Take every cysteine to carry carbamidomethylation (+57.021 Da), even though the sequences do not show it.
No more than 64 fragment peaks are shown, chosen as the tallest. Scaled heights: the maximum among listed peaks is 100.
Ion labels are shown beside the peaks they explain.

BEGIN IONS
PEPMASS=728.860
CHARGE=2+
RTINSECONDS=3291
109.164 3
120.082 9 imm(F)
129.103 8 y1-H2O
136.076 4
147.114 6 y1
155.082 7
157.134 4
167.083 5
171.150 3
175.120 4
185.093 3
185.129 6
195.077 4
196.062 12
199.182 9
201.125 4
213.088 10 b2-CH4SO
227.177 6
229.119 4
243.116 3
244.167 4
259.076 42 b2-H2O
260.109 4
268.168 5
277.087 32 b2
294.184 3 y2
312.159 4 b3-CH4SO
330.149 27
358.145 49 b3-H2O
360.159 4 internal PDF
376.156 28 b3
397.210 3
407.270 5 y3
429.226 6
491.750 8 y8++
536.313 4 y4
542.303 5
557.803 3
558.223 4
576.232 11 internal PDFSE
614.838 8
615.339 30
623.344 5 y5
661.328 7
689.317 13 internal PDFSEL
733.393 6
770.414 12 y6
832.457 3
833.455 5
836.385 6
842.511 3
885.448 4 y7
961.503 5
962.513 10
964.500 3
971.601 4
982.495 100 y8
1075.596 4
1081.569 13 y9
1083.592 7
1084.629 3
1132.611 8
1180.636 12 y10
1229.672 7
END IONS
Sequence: EM[Oxidation]VVPDFSELFK (prob. 99%)
Mods: oxidation on M2; Chemical formula: C67H101N13O21S; Calculated monoisotopic mass: 1455.6956 Da; Share of listed intensity explained: 59%; Bonds covered: 10 of 11; Cleavage: one end was not made by the enzyme

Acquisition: Conditions of this sample: run type: standard; material: synthetic tryptic peptide pool. Instrument = Orbitrap Fusion ETD; fragmentation = HCD. The peptides are synthetic standards.